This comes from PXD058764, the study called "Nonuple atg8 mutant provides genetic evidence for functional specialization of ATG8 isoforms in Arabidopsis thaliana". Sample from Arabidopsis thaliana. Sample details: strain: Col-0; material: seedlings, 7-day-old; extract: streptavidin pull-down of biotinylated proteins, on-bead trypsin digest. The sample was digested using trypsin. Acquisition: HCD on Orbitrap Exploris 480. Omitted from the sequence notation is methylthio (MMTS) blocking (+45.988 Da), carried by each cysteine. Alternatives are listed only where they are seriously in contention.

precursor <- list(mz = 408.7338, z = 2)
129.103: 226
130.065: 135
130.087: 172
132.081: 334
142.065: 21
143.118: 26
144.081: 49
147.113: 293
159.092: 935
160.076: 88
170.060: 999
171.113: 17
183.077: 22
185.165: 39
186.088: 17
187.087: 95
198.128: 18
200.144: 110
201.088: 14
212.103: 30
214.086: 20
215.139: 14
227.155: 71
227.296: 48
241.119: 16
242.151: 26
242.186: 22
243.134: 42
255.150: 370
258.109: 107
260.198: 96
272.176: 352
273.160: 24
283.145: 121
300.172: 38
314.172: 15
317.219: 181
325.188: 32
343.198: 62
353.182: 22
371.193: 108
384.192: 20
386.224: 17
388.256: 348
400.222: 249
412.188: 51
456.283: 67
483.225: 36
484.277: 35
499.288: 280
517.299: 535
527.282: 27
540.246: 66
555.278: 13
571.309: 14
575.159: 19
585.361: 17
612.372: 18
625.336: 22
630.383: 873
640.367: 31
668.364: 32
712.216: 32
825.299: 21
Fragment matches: 129.10 y1-H2O+; 130.09 y1-NH3+; 143.12 internal GL-CO; 147.11 y1+; 159.09 immonium W; 171.11 internal GL; 183.08 internal EA-H2O; 201.09 internal EA; 215.14 internal LE-CO; 242.15 internal AGL; 242.19 y2-H2O+; 243.13 internal LE; 258.11 internal EAG; 260.20 y2+; 272.18 a2+; 300.17 b2+; 314.17 internal LEA; 317.22 y3+; 371.19 internal LEAG; 388.26 y4+; 400.22 precursor-NH3++; 499.29 y5-H2O+; 517.30 y5+; 612.37 y6-H2O+; 630.38 y6+
Candidate: WLEAGLK
Match confidence: 0.99
Modifications: none; Calculated mass: 815.4541 Da; Precursor error: -1.3 ppm; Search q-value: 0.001; Order not fixed by the main ion series: none